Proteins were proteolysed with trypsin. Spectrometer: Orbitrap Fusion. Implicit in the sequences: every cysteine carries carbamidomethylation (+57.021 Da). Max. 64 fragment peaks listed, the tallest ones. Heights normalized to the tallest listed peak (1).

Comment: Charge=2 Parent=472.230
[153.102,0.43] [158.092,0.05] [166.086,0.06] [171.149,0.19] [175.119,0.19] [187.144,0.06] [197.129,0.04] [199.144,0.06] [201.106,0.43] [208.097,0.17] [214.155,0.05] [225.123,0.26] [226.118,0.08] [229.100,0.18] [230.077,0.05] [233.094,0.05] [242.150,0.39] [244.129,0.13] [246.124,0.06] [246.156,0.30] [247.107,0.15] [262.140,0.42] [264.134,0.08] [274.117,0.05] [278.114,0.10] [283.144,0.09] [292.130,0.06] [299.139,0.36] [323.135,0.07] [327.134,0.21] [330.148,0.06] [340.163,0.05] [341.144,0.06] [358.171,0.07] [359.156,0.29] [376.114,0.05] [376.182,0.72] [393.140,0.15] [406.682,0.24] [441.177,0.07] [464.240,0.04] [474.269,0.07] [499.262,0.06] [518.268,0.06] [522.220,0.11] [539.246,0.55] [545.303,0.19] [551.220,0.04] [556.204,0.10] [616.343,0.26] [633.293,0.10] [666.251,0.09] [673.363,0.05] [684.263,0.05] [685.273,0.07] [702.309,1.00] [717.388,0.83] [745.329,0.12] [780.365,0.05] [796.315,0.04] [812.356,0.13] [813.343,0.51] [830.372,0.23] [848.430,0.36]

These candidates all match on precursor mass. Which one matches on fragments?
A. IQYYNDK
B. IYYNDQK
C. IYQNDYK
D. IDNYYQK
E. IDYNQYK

Choice A, IQYYNDK.

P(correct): 99%
Annotated peaks: y5 (702.309); y3 (376.182); y4 (539.246); y6-NH3 (813.343); y2 (262.140); b2 (242.150); internal YY-CO (299.139); y3-NH3 (359.156); b2-NH3 (225.123); y6-H2O²⁺ (406.682); y6 (830.372); internal YY (327.134); internal YND (393.140); y6-H2O (812.356); y2-H2O (244.129); y4-NH3 (522.220); internal YN (278.114); internal YYND (556.204); internal QY-CO (264.134); internal YYN (441.177); y3-H2O (358.171); internal QY (292.130); internal ND (230.077); a2 (214.155)